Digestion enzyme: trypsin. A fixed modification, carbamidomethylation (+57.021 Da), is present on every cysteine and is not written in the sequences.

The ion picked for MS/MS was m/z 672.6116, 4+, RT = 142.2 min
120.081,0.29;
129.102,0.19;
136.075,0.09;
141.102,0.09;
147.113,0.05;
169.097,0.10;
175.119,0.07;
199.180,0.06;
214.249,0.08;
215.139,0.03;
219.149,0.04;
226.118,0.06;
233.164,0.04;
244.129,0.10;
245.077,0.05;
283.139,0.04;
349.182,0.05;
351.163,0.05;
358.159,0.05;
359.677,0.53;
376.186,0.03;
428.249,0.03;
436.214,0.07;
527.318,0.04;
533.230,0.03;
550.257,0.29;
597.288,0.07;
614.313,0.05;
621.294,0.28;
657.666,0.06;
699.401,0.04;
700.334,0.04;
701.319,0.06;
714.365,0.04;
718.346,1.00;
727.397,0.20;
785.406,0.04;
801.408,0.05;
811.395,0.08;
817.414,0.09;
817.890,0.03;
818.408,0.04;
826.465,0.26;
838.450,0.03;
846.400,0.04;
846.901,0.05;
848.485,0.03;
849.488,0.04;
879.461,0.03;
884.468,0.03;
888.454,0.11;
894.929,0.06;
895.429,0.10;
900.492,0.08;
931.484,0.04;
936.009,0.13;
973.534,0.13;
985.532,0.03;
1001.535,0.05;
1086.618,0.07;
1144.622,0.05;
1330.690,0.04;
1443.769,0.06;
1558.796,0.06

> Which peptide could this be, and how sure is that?
KIEEGGIVFIDEIDKIAVPANSSSR (0.99)

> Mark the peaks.
mz,ion
175.119,y1
349.182,y3
436.214,y4
550.257,y5
621.294,y6
718.346,y7
359.677,y7++
817.414,y8
888.454,y9
1001.535,y10
801.408,y15++
931.484,y17++
614.313,b6
727.397,b7
826.465,b8
973.534,b9
1086.618,b10
1330.690,b12
1443.769,b13
1558.796,b14
900.492,b16++
936.009,b17++
533.230,y5-NH3
700.334,y7-H2O
701.319,y7-NH3
351.163,y7-NH3++
597.288,b6-NH3
699.401,a7
141.102,internal-PA-CO
169.097,internal-PA
244.129,internal-DK
245.077,internal-DE
283.139,internal-PAN
358.159,internal-IDE
376.186,internal-FID
428.249,internal-DKIA
120.081,imm(F)

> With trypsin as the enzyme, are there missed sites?
Cleavage did not occur after K1 and K15; the total is 2.

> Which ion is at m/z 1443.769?
m/z 1443.769 is due to b13, that is, the first 13 residues (KIEEGGIVFIDEI), charge 1+.

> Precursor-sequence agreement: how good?
The calculated value is m/z 672.6117, and the resulting error is -0.2 ppm.